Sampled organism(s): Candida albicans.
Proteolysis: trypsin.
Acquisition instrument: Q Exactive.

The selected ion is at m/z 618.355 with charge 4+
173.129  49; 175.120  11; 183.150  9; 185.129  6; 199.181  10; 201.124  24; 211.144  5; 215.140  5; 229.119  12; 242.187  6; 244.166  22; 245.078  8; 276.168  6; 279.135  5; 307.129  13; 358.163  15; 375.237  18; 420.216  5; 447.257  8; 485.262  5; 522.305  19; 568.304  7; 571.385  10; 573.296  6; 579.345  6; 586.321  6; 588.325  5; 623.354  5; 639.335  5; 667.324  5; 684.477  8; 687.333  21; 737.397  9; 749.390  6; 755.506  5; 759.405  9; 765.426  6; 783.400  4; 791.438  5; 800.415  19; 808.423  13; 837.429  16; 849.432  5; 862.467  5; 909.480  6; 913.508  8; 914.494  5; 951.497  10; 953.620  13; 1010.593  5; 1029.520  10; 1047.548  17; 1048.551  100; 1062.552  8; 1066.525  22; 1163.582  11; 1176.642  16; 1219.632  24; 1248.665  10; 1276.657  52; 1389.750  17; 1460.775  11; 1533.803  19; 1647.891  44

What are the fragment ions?
244.166  y2
568.304  b5-H2O
571.385  y5
573.296  b10-H2O++
586.321  b5
684.477  y6
755.506  y7
759.405  b14++
951.497  b8
953.620  y9
1066.525  b9
1163.582  b10
1248.665  a11
1276.657  b11
1389.750  b12
1460.775  b13

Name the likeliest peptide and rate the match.
N[+0.9840]KDKVHDLDPLLAGPTAIITIPK
Conf.: high

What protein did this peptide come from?
Mitochondrial 54S ribosomal protein YmL11 (CAALFM_C404820CA, Q5A693), residues 136 to 158.

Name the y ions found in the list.
y2, y5, y6, y7 and y9.